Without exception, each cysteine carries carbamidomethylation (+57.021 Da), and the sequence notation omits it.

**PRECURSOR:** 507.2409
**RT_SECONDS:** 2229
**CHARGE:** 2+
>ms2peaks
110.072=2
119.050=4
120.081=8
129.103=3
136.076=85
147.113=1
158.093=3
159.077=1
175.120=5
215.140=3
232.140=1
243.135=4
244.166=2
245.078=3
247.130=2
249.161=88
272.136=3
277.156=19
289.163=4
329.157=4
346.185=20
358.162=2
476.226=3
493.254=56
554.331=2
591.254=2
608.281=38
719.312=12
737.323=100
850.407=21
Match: YLEDFGGGR, confident
Molecular formula: C45H64N12O15; Matched intensity: 97%; Bond coverage: 8 of 8; Source protein: 2-oxoglutarate and iron-dependent oxygenase domain-containing protein 3 (OGFOD3, Q6PK18); Position in protein: 250-258; Organism: Homo sapiens; Observed mass: 1012.467 Da
Fragment annotation: 120.081 [F immonium] | 136.076 [Y immonium] | 158.093 [y1-17] | 175.120 [y1] | 215.140 [LE-28 internal] | 232.140 [y2] | 243.135 [LE internal] | 245.078 [ED internal] | 247.130 [y5^2] | 249.161 [a2] | 272.136 [y3-17] | 277.156 [b2] | 289.163 [y3] | 329.157 [y4-17] | 346.185 [y4] | 358.162 [LED internal] | 476.226 [y5-17] | 493.254 [y5] | 591.254 [y6-17] | 608.281 [y6] | 719.312 [y7-18] | 737.323 [y7] | 850.407 [y8]

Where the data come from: Sample species: Homo sapiens. Method used for fragmentation: HCD.